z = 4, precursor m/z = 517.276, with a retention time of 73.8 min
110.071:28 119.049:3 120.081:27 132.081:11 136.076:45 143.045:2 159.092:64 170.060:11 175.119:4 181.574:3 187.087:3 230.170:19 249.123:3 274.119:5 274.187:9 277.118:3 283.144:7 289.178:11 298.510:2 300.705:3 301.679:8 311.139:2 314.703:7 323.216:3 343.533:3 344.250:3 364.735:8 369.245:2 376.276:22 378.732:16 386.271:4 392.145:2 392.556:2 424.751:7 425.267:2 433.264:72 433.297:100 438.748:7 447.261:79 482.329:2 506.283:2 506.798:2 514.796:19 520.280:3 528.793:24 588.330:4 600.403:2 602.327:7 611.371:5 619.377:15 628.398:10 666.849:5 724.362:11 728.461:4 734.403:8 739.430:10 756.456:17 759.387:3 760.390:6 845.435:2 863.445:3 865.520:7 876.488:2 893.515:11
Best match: [TMT6plex]-RIEQHYFEDWGK[TMT6plex]
ID confidence: secure, 99%
Not ruled out: -
PTMs: a TMT 6/10/11-plex tag on the N-terminus and a TMT 6/10/11-plex tag on K12
Formula: C90[13C]8H142N22[15N]2O25
Calculated monoisotopic mass: 2065.0787 Da
Explained intensity: 75%
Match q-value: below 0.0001
From protein: Metaxin-2 (Mtx2, O88441)
Protein positions: 248-259
Protein's organism: Mus musculus
Residues whose order the peaks leave open: I2-E3
Interpreted peaks: 110.07: imm. H; 120.08: imm. F; 136.08: imm. Y; 159.09: imm. W; 230.17: tag ion; 249.12: int FE-CO; 277.12: int FE; 283.14: int YF-CO; 298.51: b5+++; 301.68: y3-NH3++; 311.14: int YF; 314.70: b3++; 376.28: y1; 378.73: b4++; 386.27: b1; 392.15: int FED; 433.30: y2; 438.75: b5-NH3++; 447.26: b5++; 482.33: b2-NH3; 520.28: b6-NH3++; 528.79: b6++; 600.40: a3; 602.33: b7++; 611.37: b3-NH3; 619.38: y3; 628.40: b3; 666.85: b8++; 724.36: b9++; 728.46: a4; 734.40: y4; 739.43: b4-NH3; 756.46: b4; 845.44: y5-H2O; 863.45: y5; 865.52: a5; 876.49: b5-NH3; 893.52: b5

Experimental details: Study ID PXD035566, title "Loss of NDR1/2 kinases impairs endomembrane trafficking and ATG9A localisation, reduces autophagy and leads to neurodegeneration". The sample was obtained from Mus musculus. Experimental condition: strain: C57BL/6J background; material: hippocampus; time: postnatal day 20; extract: total proteome (phospho-enrichment flow-through), high-pH reversed-phase fraction; tmt mix: 5 control and 5 Ndr1/2 double knockout hippocampi; fraction: high-pH fraction 4. Protease for the digest: trypsin. The instrument was Orbitrap Eclipse, and the fragmentation method was HCD.